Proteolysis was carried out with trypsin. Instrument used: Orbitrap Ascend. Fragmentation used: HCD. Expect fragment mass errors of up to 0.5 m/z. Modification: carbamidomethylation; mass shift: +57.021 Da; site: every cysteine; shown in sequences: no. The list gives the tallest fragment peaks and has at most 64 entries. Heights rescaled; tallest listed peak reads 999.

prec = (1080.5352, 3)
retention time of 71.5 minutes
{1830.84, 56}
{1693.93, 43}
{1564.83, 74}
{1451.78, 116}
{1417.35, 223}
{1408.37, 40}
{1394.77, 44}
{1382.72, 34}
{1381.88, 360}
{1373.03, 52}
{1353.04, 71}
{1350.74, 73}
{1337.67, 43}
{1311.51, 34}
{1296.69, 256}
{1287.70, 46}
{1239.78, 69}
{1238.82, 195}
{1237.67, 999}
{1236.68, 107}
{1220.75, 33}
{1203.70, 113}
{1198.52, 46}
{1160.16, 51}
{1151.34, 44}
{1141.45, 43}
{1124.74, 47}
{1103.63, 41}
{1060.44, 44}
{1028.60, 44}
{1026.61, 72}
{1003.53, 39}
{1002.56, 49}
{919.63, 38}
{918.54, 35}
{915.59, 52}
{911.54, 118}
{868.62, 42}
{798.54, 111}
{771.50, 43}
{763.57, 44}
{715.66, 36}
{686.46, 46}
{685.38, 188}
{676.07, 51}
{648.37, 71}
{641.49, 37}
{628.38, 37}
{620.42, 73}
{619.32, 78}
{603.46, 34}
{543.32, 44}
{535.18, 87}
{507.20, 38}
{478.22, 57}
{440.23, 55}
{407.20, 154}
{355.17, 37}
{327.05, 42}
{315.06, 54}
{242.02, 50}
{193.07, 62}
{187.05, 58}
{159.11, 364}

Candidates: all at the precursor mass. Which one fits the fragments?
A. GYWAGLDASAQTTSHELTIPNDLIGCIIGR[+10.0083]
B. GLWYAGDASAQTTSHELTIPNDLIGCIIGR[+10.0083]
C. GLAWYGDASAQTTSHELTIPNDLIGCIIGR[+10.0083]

A, i.e. GYWAGLDASAQTTSHELTIPNDLIGCIIGR[+10.0083]. Matched ions (b and y): 30 for A, 25 for B and 25 for C.

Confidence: 99%
Peak annotations: {"y2": 242.02, "y3": 355.17, "y5": 628.38, "y6": 685.38, "y7": 798.54, "y8": 911.54, "y9": 1026.61, "y11": 1237.67, "y11^2+": 619.32, "y12": 1350.74, "y12^2+": 676.07, "y13": 1451.78, "y14": 1564.83, "y15": 1693.93, "y16": 1830.84, "y20^2+": 1124.74, "y21^2+": 1160.16, "y22^2+": 1203.70, "y24^2+": 1296.69, "y26^2+": 1381.88, "y27^2+": 1417.35, "b3": 407.20, "b4": 478.22, "b5": 535.18, "b6": 648.37, "y24-H2O^2+": 1287.70, "y27-H2O^2+": 1408.37, "a2": 193.07, "a5": 507.20, "imm. W": 159.11, "y6 isotope": 686.46, "y11 isotope": 1238.82}